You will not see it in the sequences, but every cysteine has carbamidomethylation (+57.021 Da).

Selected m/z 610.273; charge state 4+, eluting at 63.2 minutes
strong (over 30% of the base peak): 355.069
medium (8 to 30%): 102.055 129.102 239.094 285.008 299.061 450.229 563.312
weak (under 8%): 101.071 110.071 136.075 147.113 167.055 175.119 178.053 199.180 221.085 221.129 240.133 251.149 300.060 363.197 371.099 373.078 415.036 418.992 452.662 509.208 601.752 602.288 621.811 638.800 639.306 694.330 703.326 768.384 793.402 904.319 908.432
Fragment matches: 175.119 [y1], 363.197 [y3], 450.229 [y4], 563.312 [y5], 793.402 [y7], 908.432 [y8], 768.384 [y13^2+], 251.149 [b2], 638.800 [y11-H2O^2+], 703.326 [y12-NH3^2+], 101.071 [immonium Q], 102.055 [immonium E], 110.071 [immonium H], 639.306 [y11-H2O^2+ iso1]
Sequences that fit:
1. LHM[+15.9949]DM[+15.9949]ENLQEEKDTEISSTR (confidence 0.90)
Theoretical neutral mass: 2437.0737 Da; Protein match: Sarcolemmal membrane-associated protein (Slmap, Q3URD3); Location: 572-591; Residues the ladder does not order: L1-H2, M3-N7, L8-K12, T14-E15, S18-T19

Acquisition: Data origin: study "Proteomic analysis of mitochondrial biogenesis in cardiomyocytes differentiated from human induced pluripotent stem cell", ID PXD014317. The study covers Homo sapiens and Mus musculus. Sample details: material: heart; time: adult (90 days); extract: mitochondria-enriched protein extract. Proteins were cut into peptides with trypsin. Instrument | Q Exactive.